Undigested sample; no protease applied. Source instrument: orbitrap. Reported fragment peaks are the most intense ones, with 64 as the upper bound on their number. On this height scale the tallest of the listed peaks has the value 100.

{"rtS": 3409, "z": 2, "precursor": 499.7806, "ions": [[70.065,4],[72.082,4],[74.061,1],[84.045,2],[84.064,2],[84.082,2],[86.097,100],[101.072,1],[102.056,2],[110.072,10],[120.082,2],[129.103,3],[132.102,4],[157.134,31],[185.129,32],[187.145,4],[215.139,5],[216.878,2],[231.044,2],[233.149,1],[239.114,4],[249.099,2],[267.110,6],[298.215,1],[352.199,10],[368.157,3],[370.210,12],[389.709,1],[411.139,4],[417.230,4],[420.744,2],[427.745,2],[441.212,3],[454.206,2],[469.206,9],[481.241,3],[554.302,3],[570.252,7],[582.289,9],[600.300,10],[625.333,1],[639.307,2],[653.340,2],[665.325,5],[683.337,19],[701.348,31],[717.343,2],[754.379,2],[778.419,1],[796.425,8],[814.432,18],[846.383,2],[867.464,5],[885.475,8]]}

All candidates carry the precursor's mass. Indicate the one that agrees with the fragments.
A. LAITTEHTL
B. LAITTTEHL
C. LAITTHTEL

Option A. Matching the b and y ions to the spectrum gives 10 for A, 8 for B and 8 for C.

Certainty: 0.99
Matched peaks: 86.097 [imm L/I]; 185.129 [b2+]; 157.134 [a2+]; 701.348 [y6+]; 683.337 [y6-H2O+]; 814.432 [y7+]; 370.210 [y3+]; 600.300 [y5+]; 110.072 [imm H]; 352.199 [y3-H2O+]; 582.289 [y5-H2O+]; 469.206 [TTEH internal]; 885.475 [y8+]; 796.425 [y7-H2O+]; 267.110 [EH internal]; 215.139 [y2-H2O+]; 867.464 [b8+]; 239.114 [HT internal]; 132.102 [y1+]; 368.157 [TEH internal]; 481.241 [y4-H2O+]; 84.045 [imm E-H2O]; 102.056 [imm E]; 249.099 [EH-H2O internal]; 233.149 [y2+]; 74.061 [imm T]; 298.215 [b3+]